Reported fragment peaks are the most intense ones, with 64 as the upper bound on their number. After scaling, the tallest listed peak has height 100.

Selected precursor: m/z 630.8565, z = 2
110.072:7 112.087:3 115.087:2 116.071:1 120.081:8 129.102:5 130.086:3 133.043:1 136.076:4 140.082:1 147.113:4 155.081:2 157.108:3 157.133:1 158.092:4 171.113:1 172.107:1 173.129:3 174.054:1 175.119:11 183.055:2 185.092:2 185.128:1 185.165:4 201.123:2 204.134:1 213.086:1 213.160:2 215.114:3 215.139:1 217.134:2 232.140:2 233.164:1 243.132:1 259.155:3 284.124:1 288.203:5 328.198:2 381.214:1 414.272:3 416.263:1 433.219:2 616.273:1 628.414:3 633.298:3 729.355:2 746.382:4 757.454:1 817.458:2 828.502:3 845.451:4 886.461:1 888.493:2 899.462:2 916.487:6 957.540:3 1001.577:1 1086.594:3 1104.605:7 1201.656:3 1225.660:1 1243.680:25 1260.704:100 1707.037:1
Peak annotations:
immonium R-NH3 112.087
immonium F 120.081
y1-H2O 157.108
y1-NH3 158.092
y1 175.119
y2-NH3 215.114
y2 232.140
y3-NH3 328.198
y4 416.263
b3 433.219
b5-NH3 616.273
y6 628.414
b5 633.298
b6-NH3 729.355
b6 746.382
y7 757.454
a7 817.458
b7 845.451
a8 888.493
b8-NH3 899.462
b8 916.487
y9 957.540
b10 1086.594
y10 1104.605
precursor 1260.704
Match: RFEAELVALGR
Confidence in the match: very strong, 99%
Alternative assignments: none
PTMs: none | Molecular formula: C56H93N17O16 | Calculated mass: 1259.6986 Da | Precursor mass error: -0.1 ppm | Share of listed intensity explained: 62% | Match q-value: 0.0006 | Protein's organism: Spodoptera frugiperda | Precursor neutral mass: 1259.698 Da

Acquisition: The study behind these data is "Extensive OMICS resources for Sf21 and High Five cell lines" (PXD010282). Organisms in this study: Spodoptera frugiperda and Trichoplusia ni. The protease here was trypsin. The software merged each recognised isotope cluster into one peak at charge 1.